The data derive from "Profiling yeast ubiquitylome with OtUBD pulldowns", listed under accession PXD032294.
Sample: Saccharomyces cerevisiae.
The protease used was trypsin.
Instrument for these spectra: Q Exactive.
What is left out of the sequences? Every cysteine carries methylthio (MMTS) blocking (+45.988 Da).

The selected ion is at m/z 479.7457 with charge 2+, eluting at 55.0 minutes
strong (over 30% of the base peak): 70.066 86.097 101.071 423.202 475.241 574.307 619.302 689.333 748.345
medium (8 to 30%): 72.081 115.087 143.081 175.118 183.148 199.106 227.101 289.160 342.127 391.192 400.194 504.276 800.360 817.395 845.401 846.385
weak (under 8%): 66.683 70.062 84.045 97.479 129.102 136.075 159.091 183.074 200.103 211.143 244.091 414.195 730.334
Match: LPEDISER
How sure: high, 99%
Mods: none | Formula: C40H67N11O16 | Intensity explained: 63% | Bond coverage: 6 of 7 | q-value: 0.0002 | Taxon: Saccharomyces cerevisiae | Observed mass: 957.477 Da
Fragment annotation:
175.118 y1
391.192 y3
504.276 y4
619.302 y5
748.345 y6
845.401 y7
423.202 y7^2
211.143 b2
730.334 y6-H2O
414.195 y7-H2O^2
183.148 a2
199.106 internal PE-CO
227.101 internal PE
342.127 internal PED
70.066 Imm-P
84.045 Imm-E-H2O
86.097 Imm-L/I